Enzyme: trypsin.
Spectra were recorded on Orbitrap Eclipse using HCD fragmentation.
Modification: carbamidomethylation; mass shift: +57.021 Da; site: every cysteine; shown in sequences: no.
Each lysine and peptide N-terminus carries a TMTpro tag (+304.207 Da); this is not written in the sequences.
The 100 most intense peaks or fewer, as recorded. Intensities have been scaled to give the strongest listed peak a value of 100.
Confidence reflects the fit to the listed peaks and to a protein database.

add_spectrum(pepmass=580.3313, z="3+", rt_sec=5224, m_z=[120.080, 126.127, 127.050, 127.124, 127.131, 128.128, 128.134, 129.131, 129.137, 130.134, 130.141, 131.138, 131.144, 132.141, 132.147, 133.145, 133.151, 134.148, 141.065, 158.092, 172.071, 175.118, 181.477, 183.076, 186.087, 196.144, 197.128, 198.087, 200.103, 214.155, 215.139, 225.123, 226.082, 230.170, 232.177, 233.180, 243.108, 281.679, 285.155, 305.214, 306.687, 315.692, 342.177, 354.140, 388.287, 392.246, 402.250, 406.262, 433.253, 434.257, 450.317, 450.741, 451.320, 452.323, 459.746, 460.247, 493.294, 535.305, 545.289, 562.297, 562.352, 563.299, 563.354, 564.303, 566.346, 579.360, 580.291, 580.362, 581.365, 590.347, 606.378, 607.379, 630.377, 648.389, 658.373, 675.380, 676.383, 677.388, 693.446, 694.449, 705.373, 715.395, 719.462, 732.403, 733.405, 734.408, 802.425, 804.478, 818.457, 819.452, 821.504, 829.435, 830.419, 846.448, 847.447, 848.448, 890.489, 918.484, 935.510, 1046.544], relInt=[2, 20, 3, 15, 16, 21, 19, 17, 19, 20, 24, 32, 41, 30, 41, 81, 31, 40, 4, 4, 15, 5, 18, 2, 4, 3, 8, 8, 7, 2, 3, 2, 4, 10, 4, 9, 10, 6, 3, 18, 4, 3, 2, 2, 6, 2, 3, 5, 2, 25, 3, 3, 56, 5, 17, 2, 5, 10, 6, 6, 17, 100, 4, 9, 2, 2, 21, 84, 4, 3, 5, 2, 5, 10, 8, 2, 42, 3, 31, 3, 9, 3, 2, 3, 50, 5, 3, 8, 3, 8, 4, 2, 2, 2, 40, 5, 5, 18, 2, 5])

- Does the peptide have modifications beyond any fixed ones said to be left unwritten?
  None to report.

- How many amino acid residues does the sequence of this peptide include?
  10 residues in total.

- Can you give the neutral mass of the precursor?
  Neutral mass: 1737.972 Da; formula: (m/z − 1.00728) × 3.

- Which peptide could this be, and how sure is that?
  EEIGNAQLEK
Confidence: secure

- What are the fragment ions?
  451.320: y1
693.446: y3
821.504: y4
434.257: b1
563.299: b2
676.383: b3
733.405: b4
847.447: b5
918.484: b6
1046.544: b7
562.352: y2-H2O
281.679: y2-H2O(2+)
804.478: y4-NH3
402.250: y4-H2O(2+)
545.289: b2-H2O
658.373: b3-H2O
715.395: b4-H2O
829.435: b5-H2O
830.419: b5-NH3
406.262: a1
535.305: a2
648.389: a3
819.452: a5
890.489: a6
158.092: int NA-CO
172.071: int GN
186.087: int NA
200.103: int AQ
243.108: int GNA
285.155: int IGN
305.214: cleaved tag
126.127: tag reporter
127.124: tag reporter
127.131: tag reporter
128.128: tag reporter
128.134: tag reporter
129.131: tag reporter
129.137: tag reporter
130.134: tag reporter
130.141: tag reporter
131.138: tag reporter
131.144: tag reporter
132.141: tag reporter
132.147: tag reporter
133.145: tag reporter
133.151: tag reporter
134.148: tag reporter
452.323: y1 isotope
563.354: y2-H2O isotope
564.303: b2 isotope
677.388: b3 isotope
694.449: y3 isotope
734.408: b4 isotope
848.448: b5 isotope